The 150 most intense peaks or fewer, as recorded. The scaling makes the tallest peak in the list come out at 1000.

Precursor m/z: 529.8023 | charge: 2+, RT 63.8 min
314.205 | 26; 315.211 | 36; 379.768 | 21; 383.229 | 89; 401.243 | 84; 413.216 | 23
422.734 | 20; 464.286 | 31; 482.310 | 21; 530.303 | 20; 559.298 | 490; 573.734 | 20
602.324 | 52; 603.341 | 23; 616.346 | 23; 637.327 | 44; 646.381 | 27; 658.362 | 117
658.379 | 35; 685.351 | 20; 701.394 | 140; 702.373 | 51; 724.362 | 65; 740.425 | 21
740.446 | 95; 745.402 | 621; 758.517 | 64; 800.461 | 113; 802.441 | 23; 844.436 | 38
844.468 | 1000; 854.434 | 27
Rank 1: TIVSVPTWR, very high, 98%
Chemical formula: C49H79N13O13
Calculated monoisotopic mass: 1057.5920 Da
Bonds covered: 4 of 8
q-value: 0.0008
Stretches of unproven order: T1-I2, P6-R9
Annotated peaks:
| m/z | ion |
|---|---|
| 314.205 | b3 |
| 383.229 | b4-H2O |
| 401.243 | b4 |
| 422.734 | y7²⁺ |
| 559.298 | y4 |
| 658.362 | y5 |
| 745.402 | y6 |
| 844.468 | y7 |

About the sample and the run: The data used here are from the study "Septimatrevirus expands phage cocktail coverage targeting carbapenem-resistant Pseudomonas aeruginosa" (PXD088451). Proteolysis was carried out with trypsin. Acquisition instrument: timsTOF HT.